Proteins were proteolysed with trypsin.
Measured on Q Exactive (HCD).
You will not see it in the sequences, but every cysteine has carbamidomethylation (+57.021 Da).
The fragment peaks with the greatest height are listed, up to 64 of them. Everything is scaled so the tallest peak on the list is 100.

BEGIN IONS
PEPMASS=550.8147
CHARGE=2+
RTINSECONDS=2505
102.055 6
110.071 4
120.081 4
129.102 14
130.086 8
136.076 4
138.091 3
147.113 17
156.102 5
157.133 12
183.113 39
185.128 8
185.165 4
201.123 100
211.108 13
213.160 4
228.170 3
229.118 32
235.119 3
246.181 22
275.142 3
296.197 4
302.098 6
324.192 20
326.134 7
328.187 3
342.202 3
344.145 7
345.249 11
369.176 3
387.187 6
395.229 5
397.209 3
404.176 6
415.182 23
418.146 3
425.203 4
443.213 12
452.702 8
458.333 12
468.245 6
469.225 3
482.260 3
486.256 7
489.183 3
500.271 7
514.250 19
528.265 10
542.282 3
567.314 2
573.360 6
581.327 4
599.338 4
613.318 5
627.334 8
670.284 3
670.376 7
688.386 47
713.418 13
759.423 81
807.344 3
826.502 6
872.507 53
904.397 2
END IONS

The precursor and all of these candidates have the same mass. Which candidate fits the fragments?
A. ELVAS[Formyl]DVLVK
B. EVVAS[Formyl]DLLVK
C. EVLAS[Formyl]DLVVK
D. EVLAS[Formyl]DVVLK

C fits best.

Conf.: fairly high, 90%
Annotated peaks:
a1 102.06
y1-18 129.10
y1-17 130.09
y1 147.11
internal-LA-28 157.13
internal-LA 185.13
internal-VL-28 185.17
a2 201.12
b2-18 211.11
internal-VL 213.16
y2-18 228.17
b2 229.12
y2 246.18
internal-AS[Formyl]D 302.10
b3-18 324.19
internal-S[Formyl]DL-18 326.13
internal-DLV 328.19
b3 342.20
internal-S[Formyl]DL 344.15
y3 345.25
b4-18 395.23
internal-LAS[Formyl]D 415.18
internal-S[Formyl]DLV 443.21
y4 458.33
a5 500.27
b5 528.27
y5 573.36
y6-18 670.38
y6 688.39
y7 759.42
y8 872.51